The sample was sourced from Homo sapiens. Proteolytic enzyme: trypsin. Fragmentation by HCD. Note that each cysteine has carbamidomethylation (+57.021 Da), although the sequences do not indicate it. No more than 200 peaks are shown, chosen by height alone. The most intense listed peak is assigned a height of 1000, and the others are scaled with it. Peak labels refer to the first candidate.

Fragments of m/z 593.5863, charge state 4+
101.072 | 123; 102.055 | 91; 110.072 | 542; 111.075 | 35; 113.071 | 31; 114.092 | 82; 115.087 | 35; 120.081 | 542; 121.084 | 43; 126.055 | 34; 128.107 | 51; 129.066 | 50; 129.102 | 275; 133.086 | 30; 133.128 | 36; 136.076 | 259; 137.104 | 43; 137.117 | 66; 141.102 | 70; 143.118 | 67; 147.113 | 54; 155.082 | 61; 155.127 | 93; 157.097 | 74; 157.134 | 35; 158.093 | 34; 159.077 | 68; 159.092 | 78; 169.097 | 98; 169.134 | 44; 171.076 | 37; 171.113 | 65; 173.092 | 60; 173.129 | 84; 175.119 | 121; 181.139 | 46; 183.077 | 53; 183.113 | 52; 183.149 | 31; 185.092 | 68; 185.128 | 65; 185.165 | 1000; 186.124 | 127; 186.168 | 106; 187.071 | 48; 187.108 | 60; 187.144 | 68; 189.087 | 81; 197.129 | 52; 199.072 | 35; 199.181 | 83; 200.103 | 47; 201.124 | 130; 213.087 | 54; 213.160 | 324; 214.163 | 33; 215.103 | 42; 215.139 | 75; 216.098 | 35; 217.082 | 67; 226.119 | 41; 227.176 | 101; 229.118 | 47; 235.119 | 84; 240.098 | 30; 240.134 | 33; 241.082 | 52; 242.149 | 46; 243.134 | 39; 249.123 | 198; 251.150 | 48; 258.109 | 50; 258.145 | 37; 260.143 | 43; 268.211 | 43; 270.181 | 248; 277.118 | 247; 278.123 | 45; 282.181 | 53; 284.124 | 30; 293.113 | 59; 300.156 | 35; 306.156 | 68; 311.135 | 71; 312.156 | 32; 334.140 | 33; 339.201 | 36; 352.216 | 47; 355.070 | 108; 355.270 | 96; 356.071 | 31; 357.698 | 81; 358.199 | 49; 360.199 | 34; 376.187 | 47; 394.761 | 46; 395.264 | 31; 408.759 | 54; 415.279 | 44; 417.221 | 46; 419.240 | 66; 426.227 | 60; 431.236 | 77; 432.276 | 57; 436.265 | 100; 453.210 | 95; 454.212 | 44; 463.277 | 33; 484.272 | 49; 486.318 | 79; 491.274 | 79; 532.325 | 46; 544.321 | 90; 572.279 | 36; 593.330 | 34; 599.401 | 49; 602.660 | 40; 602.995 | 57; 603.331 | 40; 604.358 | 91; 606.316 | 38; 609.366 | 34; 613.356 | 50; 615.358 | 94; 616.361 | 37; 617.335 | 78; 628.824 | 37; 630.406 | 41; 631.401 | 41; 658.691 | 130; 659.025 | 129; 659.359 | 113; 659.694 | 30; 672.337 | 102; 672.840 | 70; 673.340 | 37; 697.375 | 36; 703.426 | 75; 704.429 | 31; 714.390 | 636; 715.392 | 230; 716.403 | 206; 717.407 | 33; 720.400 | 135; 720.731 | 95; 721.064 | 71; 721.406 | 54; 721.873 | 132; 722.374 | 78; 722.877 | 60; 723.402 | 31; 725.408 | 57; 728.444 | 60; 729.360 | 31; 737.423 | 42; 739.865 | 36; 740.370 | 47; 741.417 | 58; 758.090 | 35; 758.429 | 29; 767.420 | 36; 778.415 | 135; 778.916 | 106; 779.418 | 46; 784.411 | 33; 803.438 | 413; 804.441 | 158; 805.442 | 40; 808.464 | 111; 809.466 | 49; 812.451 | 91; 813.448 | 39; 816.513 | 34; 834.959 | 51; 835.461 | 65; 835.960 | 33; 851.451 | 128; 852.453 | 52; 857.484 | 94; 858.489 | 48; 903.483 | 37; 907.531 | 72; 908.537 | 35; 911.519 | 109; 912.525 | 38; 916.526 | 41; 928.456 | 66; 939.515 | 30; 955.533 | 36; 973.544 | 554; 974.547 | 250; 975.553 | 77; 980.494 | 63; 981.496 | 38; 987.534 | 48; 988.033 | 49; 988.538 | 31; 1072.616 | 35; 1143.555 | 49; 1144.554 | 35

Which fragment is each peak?
  175.12 y1 +R
  417.22 y3 +NQ
  617.34 y5 +SI
  714.39 y6 +P
  357.70 y6 2+
  851.45 y7 +H
  426.23 y7 2+
  980.49 y8 +E
  1143.56 y9 +Y
  572.28 y9 2+
  628.82 y10 2+ +L
  672.34 y11 2+ +S
  721.87 y12 2+ +V
  778.42 y13 2+ +I
  834.96 y14 2+ +L
  903.48 y15 2+ +H
  602.66 y15 3+
  987.53 y17 2+ +PA
  658.69 y17 3+
  720.40 y19 3+ +GK
  758.09 y20 3+ +I
  213.16 b2 +VI
  270.18 b3 +G
  703.43 b7
  352.22 b7 2+
  816.51 b8 +L
  408.76 b8 2+
  158.09 y1-NH3
  185.17 a2
  306.16 internal-PAH
  419.24 internal-PAHL
  532.33 internal-PAHLI
  101.07 imm(Q)
  102.06 imm(E)
  110.07 imm(H)
  136.08 imm(Y)
  111.08 imm(H) iso1
  186.17 a2 iso1
  214.16 b2 iso1
  358.20 y6 2+ iso1
  603.00 y15 3+ iso1
  603.33 y15 3+ iso2
  659.03 y17 3+ iso1
  659.36 y17 3+ iso2
  659.69 y17 3+ iso3
  672.84 y11 2+ iso1
  673.34 y11 2+ iso2
  704.43 b7 iso1
  715.39 y6 iso1
  720.73 y19 3+ iso1
  721.06 y19 3+ iso2
  722.37 y12 2+ iso1
  722.88 y12 2+ iso2
  758.43 y20 3+ iso1
  778.92 y13 2+ iso1
  779.42 y13 2+ iso2
  835.46 y14 2+ iso1
  835.96 y14 2+ iso2
  852.45 y7 iso1
  981.50 y8 iso1
  988.03 y17 2+ iso1
  988.54 y17 2+ iso2
  1144.55 y9 iso1

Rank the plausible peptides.
VIGKPAHLIVSLYEHPSINQR
Chance of being right: 99%

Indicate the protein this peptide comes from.
Kinetochore-associated protein 1 (KNTC1, P50748), residues 1765 to 1785.

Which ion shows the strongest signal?
For m/z 185.165, the assignment is a2: the first 2 residues (VI), charge 1+, minus CO.

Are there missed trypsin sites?
Missed cleavages: none.

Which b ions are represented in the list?
b2, b3, b7 and b8.